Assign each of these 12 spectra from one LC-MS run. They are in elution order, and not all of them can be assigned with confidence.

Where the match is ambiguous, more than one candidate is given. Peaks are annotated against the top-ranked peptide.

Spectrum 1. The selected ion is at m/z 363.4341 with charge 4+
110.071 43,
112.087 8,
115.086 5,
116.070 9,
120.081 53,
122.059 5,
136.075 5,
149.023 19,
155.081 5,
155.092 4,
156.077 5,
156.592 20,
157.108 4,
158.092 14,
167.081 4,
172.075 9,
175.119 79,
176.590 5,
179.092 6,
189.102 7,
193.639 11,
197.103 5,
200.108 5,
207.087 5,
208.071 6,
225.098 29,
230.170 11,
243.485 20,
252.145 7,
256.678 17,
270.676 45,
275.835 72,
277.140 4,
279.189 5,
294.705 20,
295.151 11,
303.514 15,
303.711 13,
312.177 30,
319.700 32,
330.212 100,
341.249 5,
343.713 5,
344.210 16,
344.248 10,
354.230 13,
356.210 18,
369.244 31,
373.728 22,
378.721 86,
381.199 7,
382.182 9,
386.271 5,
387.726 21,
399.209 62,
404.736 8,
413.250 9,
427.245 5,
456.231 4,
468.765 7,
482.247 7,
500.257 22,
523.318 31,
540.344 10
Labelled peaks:
y1 +R 175.119
y2 +H 312.177
y2(2+) 156.592
y3 +S 399.209
y3(2+) 200.108
y4 +T 500.257
b1 +[TMT6plex]-R 386.271
b1(2+) 193.639
b3 +PG 540.344
b3(2+) 270.676
b4(2+) +F 344.210
y1-H2O 157.108
y1-NH3 158.092
y2-NH3 295.151
y3-H2O 381.199
y3-NH3 382.182
y4-H2O 482.247
b3-NH3 523.318
b5-H3PO4(2+) 378.721
b6-H3PO4(2+) 427.245
internal PG 155.081
internal SH-CO 197.103
internal SH-H2O 207.087
internal SH 225.098
Imm-H 110.071
Imm-R-NH3 112.087
Imm-F 120.081
cleaved tag 230.170
Proposed sequence: [TMT6plex]-RPGFS[Phospho]PTSHR
Estimated probability: 99%
Elemental formula: C57[13C]4H97N19[15N]O19P
Taxon: Homo sapiens

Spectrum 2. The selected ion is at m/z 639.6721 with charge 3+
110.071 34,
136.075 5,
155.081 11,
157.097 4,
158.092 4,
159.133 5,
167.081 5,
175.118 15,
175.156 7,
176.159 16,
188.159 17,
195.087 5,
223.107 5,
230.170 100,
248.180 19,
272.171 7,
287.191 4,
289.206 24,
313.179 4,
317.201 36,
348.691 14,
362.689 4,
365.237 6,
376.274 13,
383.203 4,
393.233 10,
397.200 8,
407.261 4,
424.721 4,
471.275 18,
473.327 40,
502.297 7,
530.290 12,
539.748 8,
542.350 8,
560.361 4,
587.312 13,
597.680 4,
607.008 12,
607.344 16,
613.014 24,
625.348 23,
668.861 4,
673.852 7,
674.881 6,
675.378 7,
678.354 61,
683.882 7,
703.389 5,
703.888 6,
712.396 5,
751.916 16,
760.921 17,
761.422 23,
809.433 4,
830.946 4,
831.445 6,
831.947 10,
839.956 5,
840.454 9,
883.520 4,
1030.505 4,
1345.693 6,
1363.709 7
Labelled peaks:
y1 +K[TMT6plex] 376.274
y2 +P 473.327
y3 +S 560.361
y5(2+) +PR 407.261
b1 +[TMT6plex]-S 317.201
b3 +PG 471.275
b5 +PG 625.348
b7 +PS 809.433
y3-H2O 542.350
y3-NH3(2+) 272.171
y11-H3PO4(2+) 674.881
y12-H3PO4(2+) 703.389
y13-H3PO4(2+) 751.916
b5-H2O 607.344
b12-H3PO4(2+) 673.852
a1 289.206
precursor-H3PO4(3+) 607.008
cleaved tag 230.170
y11-H3PO4(2+) 13C 675.378
y12-H3PO4(2+) 13C 703.888
Proposed sequence: [TMT6plex]-SPGPGPSQS[Phospho]PRSPK[TMT6plex]
Estimated probability: 85%
Alternative assignments: [TMT6plex]-SPGPGPS[Phospho]QSPRSPK[TMT6plex], probability 10%
Elemental formula: C74[13C]8H136N21[15N]2O27P
Taxon: Homo sapiens

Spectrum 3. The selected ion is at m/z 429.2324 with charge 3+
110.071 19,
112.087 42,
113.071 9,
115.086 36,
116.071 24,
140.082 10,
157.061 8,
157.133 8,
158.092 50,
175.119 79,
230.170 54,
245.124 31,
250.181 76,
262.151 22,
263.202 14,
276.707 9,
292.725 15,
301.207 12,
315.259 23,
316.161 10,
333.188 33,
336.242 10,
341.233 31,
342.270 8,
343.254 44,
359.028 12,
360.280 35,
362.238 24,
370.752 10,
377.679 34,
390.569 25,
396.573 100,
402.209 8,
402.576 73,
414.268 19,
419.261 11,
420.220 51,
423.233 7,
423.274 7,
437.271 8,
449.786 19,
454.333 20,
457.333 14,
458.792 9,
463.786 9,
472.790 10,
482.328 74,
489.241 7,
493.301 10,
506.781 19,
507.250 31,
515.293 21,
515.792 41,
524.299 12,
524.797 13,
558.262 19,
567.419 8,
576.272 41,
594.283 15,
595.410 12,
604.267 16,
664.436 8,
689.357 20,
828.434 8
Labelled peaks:
y1 +R 175.119
y2 +S 262.151
y3 +A 333.188
y4 +S 420.220
y5 +S 507.250
b1 +[TMT6plex]-I 343.254
b2(2+) +R 250.181
y1-NH3 158.092
y2-NH3 245.124
y3-NH3 316.161
y4-H2O 402.209
y5-H2O 489.241
y6-H3PO4 576.272
y7-H3PO4 689.357
b2-NH3 482.328
b3-NH3 595.410
b4-H3PO4(2+) 341.233
b7-H3PO4(2+) 463.786
a1 315.259
precursor-H3PO4(3+) 396.573
precursor-H2O(3+) 423.233
Imm-R-NH3 112.087
cleaved tag 230.170
Proposed sequence: [TMT6plex]-IRLS[Phospho]SSASR
Estimated probability: 99%
Elemental formula: C47[13C]4H94N16[15N]O19P
Taxon: Homo sapiens

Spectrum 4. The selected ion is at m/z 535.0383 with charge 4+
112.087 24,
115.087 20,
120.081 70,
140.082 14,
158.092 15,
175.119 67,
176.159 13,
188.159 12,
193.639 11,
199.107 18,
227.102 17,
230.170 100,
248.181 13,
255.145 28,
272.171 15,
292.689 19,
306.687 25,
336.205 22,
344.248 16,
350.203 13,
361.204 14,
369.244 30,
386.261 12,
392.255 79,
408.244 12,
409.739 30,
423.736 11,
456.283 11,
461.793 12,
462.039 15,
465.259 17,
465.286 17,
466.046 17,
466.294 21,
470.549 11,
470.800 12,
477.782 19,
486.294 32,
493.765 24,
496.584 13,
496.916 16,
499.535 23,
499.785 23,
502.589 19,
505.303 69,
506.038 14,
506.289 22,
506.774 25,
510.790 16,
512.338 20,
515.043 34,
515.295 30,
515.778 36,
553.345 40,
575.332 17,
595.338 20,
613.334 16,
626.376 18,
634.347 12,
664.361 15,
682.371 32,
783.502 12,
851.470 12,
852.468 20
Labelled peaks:
y1 +R 175.119
y2 +P 272.171
y5 +GPK[TMT6plex] 783.502
y5(2+) 392.255
y7(2+) +PE 505.303
b1(2+) +[TMT6plex]-R 193.639
b3(2+) +PE 306.687
b4(2+) +S 350.203
b5(2+) +F 423.736
y1-NH3 158.092
y2-NH3 255.145
b2-NH3 466.294
b3-NH3 595.338
b4-NH3 682.371
b6-H2O(2+) 465.259
b7-H3PO4(2+) 515.778
internal GPK[TMT6plex] 512.338
Imm-R-NH3 112.087
Imm-F 120.081
cleaved tag 230.170
Proposed sequence: [TMT6plex]-RPESFTT[Phospho]PEGPK[TMT6plex]PR
Estimated probability: 65%
Alternative assignments: [TMT6plex]-RPESFT[Phospho]TPEGPK[TMT6plex]PR, probability 30%
Taxon: Homo sapiens

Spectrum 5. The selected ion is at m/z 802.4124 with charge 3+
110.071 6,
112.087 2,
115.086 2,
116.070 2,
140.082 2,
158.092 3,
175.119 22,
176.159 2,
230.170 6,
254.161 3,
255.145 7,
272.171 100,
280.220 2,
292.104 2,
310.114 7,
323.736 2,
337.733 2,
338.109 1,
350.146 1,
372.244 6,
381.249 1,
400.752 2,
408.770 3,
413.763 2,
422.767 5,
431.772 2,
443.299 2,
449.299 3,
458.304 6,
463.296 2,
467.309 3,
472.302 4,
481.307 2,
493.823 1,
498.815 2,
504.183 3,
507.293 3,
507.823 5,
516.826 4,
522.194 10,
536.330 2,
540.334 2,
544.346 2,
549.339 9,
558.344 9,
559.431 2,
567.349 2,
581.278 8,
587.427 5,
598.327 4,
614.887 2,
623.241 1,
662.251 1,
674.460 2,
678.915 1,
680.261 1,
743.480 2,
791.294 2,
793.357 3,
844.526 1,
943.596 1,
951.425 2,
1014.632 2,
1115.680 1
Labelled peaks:
y1 +R 175.119
y2 +P 272.171
y5 +HGD 581.278
y7 +PD 793.357
y9 +GT 951.425
b1 +[TMT6plex]-K[TMT6plex] 587.427
b2 +S 674.460
b2(2+) 337.733
y1-NH3 158.092
y2-H2O 254.161
y2-NH3 255.145
b3-H3PO4 743.480
b3-H3PO4(2+) 372.244
b4-H3PO4 844.526
b4-H3PO4(2+) 422.767
b5-H3PO4 943.596
b5-H3PO4(2+) 472.302
b6-H3PO4 1014.632
b6-H3PO4(2+) 507.823
b7-H3PO4 1115.680
b7-H3PO4(2+) 558.344
b7-H2O(2+) 598.327
b8-H3PO4(2+) 614.887
b9-H3PO4(2+) 678.915
a1 559.431
internal DHG 310.114
internal PDH 350.146
internal PDHGD 522.194
Imm-H 110.071
Imm-R-NH3 112.087
cleaved tag 230.170
Proposed sequence: [TMT6plex]-K[TMT6plex]SS[Phospho]TVATLQGTPDHGDPR
Estimated probability: 75%
Alternative assignments: [TMT6plex]-K[TMT6plex]SST[Phospho]VATLQGTPDHGDPR, probability 20%
Taxon: Homo sapiens

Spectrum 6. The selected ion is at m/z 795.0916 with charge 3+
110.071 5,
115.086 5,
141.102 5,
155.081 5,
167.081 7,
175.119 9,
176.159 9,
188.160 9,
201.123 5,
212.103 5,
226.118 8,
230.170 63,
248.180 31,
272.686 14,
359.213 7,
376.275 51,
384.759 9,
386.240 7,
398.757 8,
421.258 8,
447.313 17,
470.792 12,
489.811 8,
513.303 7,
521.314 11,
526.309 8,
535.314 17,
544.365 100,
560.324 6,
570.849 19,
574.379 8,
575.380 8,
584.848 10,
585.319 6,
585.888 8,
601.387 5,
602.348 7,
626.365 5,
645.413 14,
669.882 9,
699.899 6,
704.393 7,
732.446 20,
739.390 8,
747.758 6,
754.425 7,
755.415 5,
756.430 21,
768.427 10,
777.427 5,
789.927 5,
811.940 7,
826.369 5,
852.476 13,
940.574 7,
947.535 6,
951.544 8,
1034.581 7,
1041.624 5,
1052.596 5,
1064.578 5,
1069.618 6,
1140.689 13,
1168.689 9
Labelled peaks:
y1 +K[TMT6plex] 376.275
y2 +A 447.313
y3 +P 544.365
y3(2+) 272.686
y4 +T 645.413
y5 +S 732.446
y7 +SQ 947.535
b1 +[TMT6plex]-E 359.213
b3 +SR 602.348
b8 1069.618
b8(2+) 535.314
b9 +V 1168.689
b9(2+) 584.848
b3-NH3 585.319
b5-NH3 739.390
b6-NH3 852.476
b7-NH3 951.544
b8-NH3 1052.596
b8-H2O(2+) 526.309
b10-H3PO4(2+) 626.365
b11-H3PO4(2+) 669.882
b13-H3PO4(2+) 777.427
a8 1041.624
a9 1140.689
internal PG 155.081
internal VT 201.123
cleaved tag 230.170
Proposed sequence: [TMT6plex]-ESRPGLVTVT[Phospho]SSQSTPAK[TMT6plex]
Estimated probability: 90%
Alternative assignments: [TMT6plex]-ESRPGLVTVTS[Phospho]SQSTPAK[TMT6plex], probability 10%
Elemental formula: C93[13C]8H174N25[15N]2O36P
Taxon: Homo sapiens

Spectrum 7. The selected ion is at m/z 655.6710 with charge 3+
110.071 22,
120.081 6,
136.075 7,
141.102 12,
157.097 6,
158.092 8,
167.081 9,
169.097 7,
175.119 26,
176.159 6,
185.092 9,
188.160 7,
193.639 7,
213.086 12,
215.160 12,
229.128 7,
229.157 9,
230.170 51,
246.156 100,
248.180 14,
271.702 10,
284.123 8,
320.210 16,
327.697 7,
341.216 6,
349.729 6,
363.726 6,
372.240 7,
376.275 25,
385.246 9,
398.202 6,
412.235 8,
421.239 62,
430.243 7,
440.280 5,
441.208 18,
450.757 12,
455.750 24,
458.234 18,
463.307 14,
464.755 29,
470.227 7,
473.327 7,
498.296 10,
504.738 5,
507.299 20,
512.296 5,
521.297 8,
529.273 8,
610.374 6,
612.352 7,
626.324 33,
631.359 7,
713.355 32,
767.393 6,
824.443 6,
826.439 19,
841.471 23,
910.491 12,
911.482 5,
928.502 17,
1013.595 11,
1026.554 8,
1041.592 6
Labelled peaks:
y1 +R 175.119
y2 +A 246.156
y4 +PD 458.234
y5 +A 529.273
y6 +P 626.324
y7 +S 713.355
y8 +L 826.439
y10 +SI 1026.554
b1(2+) +[TMT6plex]-R 193.639
b2(2+) +A 229.157
b6(2+) 470.227
y1-NH3 158.092
y2-NH3 229.128
y4-NH3 441.208
b2-NH3 440.280
b4-H3PO4(2+) 320.210
b5-H3PO4(2+) 363.726
b6-H3PO4 841.471
b6-H3PO4(2+) 421.239
b7-H3PO4 928.502
b7-H3PO4(2+) 464.755
b7-H2O(2+) 504.738
b8-H3PO4 1041.592
b8-H3PO4(2+) 521.297
internal PA-CO 141.102
internal SP-CO 157.097
internal SP-H2O 167.081
internal PA 169.097
internal SP 185.092
internal PD 213.086
internal APD 284.123
cleaved tag 230.170
Proposed sequence: [TMT6plex]-RALS[Phospho]SDSILSPAPDAR
Estimated probability: 90%
Alternative assignments: [TMT6plex]-RALSS[Phospho]DSILSPAPDAR, probability 5%
Elemental formula: C77[13C]4H139N23[15N]O30P
Taxon: Homo sapiens

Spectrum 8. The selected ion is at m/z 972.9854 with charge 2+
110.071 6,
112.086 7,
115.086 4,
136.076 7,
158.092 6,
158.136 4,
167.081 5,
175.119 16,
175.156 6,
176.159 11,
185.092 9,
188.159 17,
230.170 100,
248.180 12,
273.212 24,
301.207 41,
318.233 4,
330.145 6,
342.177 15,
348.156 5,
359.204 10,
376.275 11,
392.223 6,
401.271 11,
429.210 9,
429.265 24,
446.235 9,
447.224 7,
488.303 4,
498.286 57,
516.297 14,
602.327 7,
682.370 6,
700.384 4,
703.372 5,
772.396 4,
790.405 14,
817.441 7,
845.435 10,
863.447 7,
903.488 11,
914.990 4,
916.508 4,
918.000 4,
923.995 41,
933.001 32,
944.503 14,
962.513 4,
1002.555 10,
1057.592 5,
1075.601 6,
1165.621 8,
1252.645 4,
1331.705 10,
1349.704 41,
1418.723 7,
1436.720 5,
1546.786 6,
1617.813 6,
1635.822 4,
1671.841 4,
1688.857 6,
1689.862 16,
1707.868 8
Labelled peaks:
y1 +R 175.119
y3 +PS 359.204
y4 +S 446.235
y6 +GV 602.327
y7 +T 703.372
y8 +S 790.405
y9 +I 903.488
y10 +V 1002.555
y11 +Y 1165.621
y12 +S 1252.645
y13 +P 1349.704
b1 +[TMT6plex]-A 301.207
b2 +Q 429.265
y1-NH3 158.092
y3-NH3 342.177
y4-NH3 429.210
y8-H2O 772.396
y13-H2O 1331.705
y14-H3PO4 1418.723
y15-H3PO4 1546.786
b3-H3PO4 498.286
b5-H3PO4 682.370
b6-H3PO4 845.435
b7-H3PO4 944.503
b8-H3PO4 1057.592
a1 273.212
a2 401.271
precursor-H3PO4(2+) 923.995
internal PS-H2O 167.081
internal PS 185.092
internal PSY-H2O 330.145
internal PSY 348.156
internal PSYV 447.224
Imm-R-NH3 112.086
Imm-Y 136.076
cleaved tag 230.170
Proposed sequence: [TMT6plex]-AQS[Phospho]PSYVISTGVSPSR
Estimated probability: 90%
Alternative assignments: [TMT6plex]-AQSPS[Phospho]YVISTGVSPSR, probability 10%
Elemental formula: C78[13C]4H135N21[15N]O30P
Taxon: Homo sapiens

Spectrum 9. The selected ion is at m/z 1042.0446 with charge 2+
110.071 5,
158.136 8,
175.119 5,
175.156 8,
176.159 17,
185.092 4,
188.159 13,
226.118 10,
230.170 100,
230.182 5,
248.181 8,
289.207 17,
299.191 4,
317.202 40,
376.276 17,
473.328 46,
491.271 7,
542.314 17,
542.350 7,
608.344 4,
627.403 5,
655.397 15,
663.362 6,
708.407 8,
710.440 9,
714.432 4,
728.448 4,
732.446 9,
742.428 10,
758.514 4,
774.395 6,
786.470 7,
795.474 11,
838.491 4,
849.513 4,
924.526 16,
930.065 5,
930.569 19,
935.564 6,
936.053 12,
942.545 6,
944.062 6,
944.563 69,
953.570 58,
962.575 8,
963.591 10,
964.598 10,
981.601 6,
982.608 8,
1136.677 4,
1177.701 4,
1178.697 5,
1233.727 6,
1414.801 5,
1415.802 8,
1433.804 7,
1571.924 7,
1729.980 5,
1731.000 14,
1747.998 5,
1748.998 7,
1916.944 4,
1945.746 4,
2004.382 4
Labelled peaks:
y1 +K[TMT6plex] 376.276
y2 +P 473.328
b1 +[TMT6plex]-S 317.202
b3 +PQ 542.314
b4 +L 655.397
b5 +S 742.428
y3-H3PO4 542.350
y5-H3PO4 710.440
y7-H3PO4 963.591
b6-NH3 838.491
b7-H3PO4 924.526
a1 289.207
a4 627.403
a5 714.432
cleaved tag 230.170
y7-H3PO4 13C 964.598
Proposed sequence: [TMT6plex]-SPQLSLS[Phospho]PRPAS[Phospho]PK[TMT6plex]
Estimated probability: 98%
Elemental formula: C80[13C]8H151N21[15N]2O30P2
Taxon: Homo sapiens

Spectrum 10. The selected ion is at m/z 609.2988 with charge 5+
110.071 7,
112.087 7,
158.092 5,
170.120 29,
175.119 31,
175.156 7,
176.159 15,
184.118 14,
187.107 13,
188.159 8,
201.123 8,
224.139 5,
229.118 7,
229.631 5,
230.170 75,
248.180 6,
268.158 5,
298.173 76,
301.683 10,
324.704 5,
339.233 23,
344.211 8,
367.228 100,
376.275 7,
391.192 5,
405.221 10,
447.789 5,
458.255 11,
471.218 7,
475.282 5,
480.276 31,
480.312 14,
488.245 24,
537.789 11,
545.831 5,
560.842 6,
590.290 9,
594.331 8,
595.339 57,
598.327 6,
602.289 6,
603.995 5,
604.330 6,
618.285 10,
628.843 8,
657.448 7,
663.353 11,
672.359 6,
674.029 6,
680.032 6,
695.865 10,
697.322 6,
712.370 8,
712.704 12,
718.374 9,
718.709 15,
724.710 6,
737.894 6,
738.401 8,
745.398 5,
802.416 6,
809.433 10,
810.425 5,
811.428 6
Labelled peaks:
y1 +R 175.119
y3 +SE 391.192
y4 +P 488.245
y5 +N 602.289
y6(2+) +K[TMT6plex] 480.276
y7(2+) +D 537.789
y8(2+) +I 594.331
b1 +[TMT6plex]-H 367.228
b1(2+) 184.118
b2 +L 480.312
b3 +D 595.339
b3(2+) 298.173
b5 +VD 809.433
b5(2+) 405.221
y1-NH3 158.092
y4-NH3 471.218
y9-H3PO4(2+) 628.843
y10-H3PO4(2+) 672.359
b10-H3PO4(2+) 695.865
a1 339.233
internal LS 201.123
internal LD 229.118
Imm-H 110.071
Imm-R-NH3 112.087
cleaved tag 230.170
Proposed sequence: [TMT6plex]-HLDVDLDRQS[Phospho]LSS[Phospho]IDK[TMT6plex]NPSER
Estimated probability: 80%
Alternative assignments: [TMT6plex]-HLDVDLDRQS[Phospho]LS[Phospho]SIDK[TMT6plex]NPSER, probability 15%
Taxon: Homo sapiens

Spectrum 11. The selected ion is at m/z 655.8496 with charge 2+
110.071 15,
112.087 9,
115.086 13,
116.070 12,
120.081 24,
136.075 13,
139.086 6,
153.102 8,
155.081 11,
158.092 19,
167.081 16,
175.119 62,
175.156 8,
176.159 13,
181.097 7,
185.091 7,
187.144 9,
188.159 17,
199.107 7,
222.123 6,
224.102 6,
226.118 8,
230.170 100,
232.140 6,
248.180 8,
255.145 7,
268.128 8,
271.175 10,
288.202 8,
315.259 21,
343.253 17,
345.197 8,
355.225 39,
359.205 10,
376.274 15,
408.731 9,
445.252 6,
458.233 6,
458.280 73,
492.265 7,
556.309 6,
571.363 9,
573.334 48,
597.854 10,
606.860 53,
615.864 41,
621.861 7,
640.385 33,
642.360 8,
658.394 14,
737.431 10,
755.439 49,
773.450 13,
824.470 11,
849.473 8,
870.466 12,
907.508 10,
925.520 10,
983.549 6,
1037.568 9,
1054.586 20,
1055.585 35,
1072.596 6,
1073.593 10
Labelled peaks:
y1 +R 175.119
y2 +L 288.202
y5 +PST 573.334
b1 +[TMT6plex]-I 343.253
b2 +D 458.280
b3 +I 571.363
y1-NH3 158.092
y2-NH3 271.175
y5-NH3 556.309
y6-H3PO4 642.360
y7-H3PO4 755.439
y8-H3PO4 870.466
b4-H3PO4 640.385
b5-H3PO4 737.431
b6-H3PO4 824.470
b7-H3PO4 925.520
a1 315.259
precursor-H3PO4(2+) 606.860
internal PS-H2O 167.081
internal PS 185.091
Imm-R-NH3 112.087
cleaved tag 230.170
Proposed sequence: [TMT6plex]-IDIS[Phospho]PSTLR
Estimated probability: 99%
Elemental formula: C51[13C]4H97N13[15N]O20P
Taxon: Homo sapiens

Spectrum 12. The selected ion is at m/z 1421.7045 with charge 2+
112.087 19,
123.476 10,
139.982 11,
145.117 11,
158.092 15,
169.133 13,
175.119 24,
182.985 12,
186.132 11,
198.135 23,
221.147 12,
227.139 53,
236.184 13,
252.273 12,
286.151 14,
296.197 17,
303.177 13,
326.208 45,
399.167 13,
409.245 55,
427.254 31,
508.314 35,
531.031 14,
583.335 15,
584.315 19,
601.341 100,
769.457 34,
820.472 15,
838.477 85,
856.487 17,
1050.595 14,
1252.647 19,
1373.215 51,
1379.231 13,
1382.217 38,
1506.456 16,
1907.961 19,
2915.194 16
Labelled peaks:
y1 +R 175.119
y2 +Q 303.177
y5 +QAV 601.341
y11 1252.647
b2 +[Acetyl]-AL 227.139
b3 +V 326.208
b4 +T 427.254
b7 +VSR 769.457
b8 +S 856.487
b10 +PP 1050.595
y1-NH3 158.092
y2-NH3 286.151
y5-NH3 584.315
b4-H2O 409.245
b5-H2O 508.314
b8-H2O 838.477
internal PWD 399.167
Imm-R-NH3 112.087
Proposed sequence: [Acetyl]-ALVTVSRSPPGSGAST[Phospho]PVGPWDQAVQR
Estimated probability: 50%
Alternative assignments: [Acetyl]-ALVTVSRSPPGSGAS[Phospho]TPVGPWDQAVQR, probability 20%; [Acetyl]-ALVTVSRSPPGS[Phospho]GASTPVGPWDQAVQR, probability 15%
Taxon: Homo sapiens

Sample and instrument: The origin of the sample is Homo sapiens. The proteins were cleaved with trypsin. The mass spectrometer was Q Exactive.